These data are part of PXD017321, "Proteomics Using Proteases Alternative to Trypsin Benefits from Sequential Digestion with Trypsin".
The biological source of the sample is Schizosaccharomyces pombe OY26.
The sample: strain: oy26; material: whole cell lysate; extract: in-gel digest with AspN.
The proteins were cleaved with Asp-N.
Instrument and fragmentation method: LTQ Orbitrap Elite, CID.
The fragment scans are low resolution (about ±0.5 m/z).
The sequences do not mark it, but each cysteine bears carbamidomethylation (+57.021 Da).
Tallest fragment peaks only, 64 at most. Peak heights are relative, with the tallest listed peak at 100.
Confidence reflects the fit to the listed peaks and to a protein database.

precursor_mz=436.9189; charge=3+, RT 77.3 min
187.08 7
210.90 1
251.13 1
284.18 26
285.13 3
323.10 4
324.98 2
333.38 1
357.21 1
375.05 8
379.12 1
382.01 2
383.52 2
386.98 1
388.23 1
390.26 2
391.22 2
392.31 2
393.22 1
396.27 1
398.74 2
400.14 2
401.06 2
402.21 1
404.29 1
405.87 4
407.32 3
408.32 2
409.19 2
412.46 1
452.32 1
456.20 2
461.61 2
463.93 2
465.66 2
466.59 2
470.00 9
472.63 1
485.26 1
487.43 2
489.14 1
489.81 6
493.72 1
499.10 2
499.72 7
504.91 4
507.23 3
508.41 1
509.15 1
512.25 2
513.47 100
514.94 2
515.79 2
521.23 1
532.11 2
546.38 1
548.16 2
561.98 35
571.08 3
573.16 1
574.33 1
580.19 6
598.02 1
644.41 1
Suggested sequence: DKRVAGLWVPPA
Estimated confidence: 0.90
Elemental formula: C61H97N17O15
Calculated monoisotopic mass: 1307.7350 Da
Precursor error: -0.1 ppm
Cleavages seen: 3 of 11
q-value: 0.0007
From protein: Bouquet formation protein 4 (bqt4, O60158)
Position in protein: 105-116
Organism: Schizosaccharomyces pombe
Observed mass: 1307.735 Da
Order not fixed by the main ion series: D1-W8, P11-A12
Peak assignments: 187.08 (y2), 284.18 (y3), 375.05 (b10^3+), 463.93 (b8^2+), 513.47 (b9^2+), 561.98 (b10^2+)